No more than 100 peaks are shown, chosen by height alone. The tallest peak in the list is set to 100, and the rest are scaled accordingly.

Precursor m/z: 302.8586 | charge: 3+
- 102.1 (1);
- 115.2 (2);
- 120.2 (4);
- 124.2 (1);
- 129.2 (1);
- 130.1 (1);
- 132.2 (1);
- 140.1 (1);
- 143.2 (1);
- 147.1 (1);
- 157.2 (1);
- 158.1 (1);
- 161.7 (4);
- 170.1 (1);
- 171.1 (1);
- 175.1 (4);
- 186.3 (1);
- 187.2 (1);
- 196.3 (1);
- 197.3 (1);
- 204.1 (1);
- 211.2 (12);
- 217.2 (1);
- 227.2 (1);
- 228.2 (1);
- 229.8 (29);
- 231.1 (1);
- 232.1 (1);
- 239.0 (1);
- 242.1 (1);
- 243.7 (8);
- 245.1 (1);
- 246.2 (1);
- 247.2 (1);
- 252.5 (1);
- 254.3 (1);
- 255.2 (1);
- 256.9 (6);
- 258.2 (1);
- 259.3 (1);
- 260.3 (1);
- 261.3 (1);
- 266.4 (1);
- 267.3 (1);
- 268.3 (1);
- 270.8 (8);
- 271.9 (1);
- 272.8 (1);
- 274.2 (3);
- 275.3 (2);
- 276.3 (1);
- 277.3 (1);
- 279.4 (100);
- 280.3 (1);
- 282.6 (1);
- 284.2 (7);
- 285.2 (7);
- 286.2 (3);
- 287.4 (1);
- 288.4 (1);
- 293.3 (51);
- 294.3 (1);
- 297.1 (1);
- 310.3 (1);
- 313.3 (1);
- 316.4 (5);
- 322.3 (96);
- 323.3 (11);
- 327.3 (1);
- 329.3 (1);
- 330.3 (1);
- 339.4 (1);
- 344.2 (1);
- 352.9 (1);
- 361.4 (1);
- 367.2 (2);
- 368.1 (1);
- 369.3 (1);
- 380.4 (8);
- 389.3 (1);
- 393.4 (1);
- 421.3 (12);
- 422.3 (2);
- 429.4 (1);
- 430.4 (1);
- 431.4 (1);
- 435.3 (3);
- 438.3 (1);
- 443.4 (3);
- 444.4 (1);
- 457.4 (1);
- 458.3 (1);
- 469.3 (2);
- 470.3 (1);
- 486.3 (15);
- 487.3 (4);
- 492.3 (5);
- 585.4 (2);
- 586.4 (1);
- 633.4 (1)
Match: FKPLVFR (confidence 90%)
Mods: none | Chemical formula: C46H71N11O8 | Theoretical neutral mass: 905.5487 Da | Error: +5.8 ppm | Bonds covered: 5 of 6 | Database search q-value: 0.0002 | Protein: CDGSH iron sulfur domain-containing protein 3, mitochondrial (CGI_10011024, K1PIR9) | Residues: 104-110
Peak identities:
y2+	322.3
b5++	293.3
b4+	486.3
y3++	211.2
y3+	421.3
b4++	243.7
y6++	380.4
y5++	316.4
y2++	161.7
y1+	175.1
b4+ 13C	487.3
b4-NH3+	469.3
y3+ 13C	422.3
b4-NH3+ 13C	470.3

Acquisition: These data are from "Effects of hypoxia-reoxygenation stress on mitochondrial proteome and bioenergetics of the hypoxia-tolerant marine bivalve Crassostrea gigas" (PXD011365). Organism: Magallana gigas. Sample details: material: gill mitochondria; extract: phosphoprotein-enriched mitochondrial proteins. Protease used: trypsin. Expect fragment mass errors of up to 0.5 m/z.